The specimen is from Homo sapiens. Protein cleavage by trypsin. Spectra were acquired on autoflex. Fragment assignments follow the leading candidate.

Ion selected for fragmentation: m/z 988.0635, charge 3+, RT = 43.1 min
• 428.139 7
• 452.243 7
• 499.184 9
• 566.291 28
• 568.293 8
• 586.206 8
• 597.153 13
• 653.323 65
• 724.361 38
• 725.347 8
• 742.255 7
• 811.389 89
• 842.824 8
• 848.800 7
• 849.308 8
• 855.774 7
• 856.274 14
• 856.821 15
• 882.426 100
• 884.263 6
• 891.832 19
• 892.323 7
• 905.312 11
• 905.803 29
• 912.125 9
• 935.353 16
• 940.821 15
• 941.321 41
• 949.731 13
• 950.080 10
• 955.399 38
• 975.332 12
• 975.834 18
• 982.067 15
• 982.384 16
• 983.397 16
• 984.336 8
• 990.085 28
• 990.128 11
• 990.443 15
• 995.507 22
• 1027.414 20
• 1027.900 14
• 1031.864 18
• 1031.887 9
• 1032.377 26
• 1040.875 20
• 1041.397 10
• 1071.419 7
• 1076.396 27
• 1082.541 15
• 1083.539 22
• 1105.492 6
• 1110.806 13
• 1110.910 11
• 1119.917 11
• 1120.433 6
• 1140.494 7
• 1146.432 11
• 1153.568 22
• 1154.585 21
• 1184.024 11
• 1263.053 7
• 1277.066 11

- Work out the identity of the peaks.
  882.426 [y10]; 811.389 [y9]; 653.323 [y7]; 955.399 [prec-H3PO4+++]; 724.361 [y8]; 566.291 [y6]; 1076.396 [b20++]; 1032.377 [b19-NH3++]; 995.507 [y11]; 1153.568 [y13]; 1027.414 [b20-H3PO4++]; 1040.875 [b19++]; 891.832 [b17-H3PO4++]; 975.834 [b18-NH3++]; 982.384 [prec-NH3+++]; 935.353 [b18-H3PO4++]; 982.067 [prec-H2O+++]; 1082.541 [y12]; 940.821 [b17++]; 856.274 [b15++ iso1]; 597.153 [b5]; 975.332 [b18-H2O++]; 1110.910 [b21-H2O++]; 1119.917 [b21++]; 1146.432 [b22-H2O++]; 905.312 [b16++]; 499.184 [b5-H3PO4]; 1031.887 [b19-H2O++]; 586.206 [b6-H3PO4]; 984.336 [b18++]; 568.293 [y13-H2O++]; 428.139 [b4-H3PO4]; 742.255 [b14-H3PO4++]; 855.774 [b15++]; 452.243 [y4]; 884.263 [b8]

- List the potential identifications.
  DS(+79.97)QDASAEQSDHDDEVASLASASGGFGTK
P(correct): 90%
Next best: DSQDAS(+79.97)AEQSDHDDEVASLASASGGFGTK (prob. 5%)
Too few site-determining ions to place the modification firmly.

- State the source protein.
  Enhancer of mRNA-decapping protein 4 (EDC4, Q6P2E9), residues 870 to 898.

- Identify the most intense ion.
  m/z 882.426 = y10; the last 10 residues (ASASGGFGTK), charge 1+.

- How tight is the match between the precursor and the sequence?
  theoretical_mz=988.0668; error=-3.3 ppm.

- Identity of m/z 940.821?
  m/z 940.821: b17++, the first 17 residues (DSQDASAEQSDHDDEVA), charge 2+.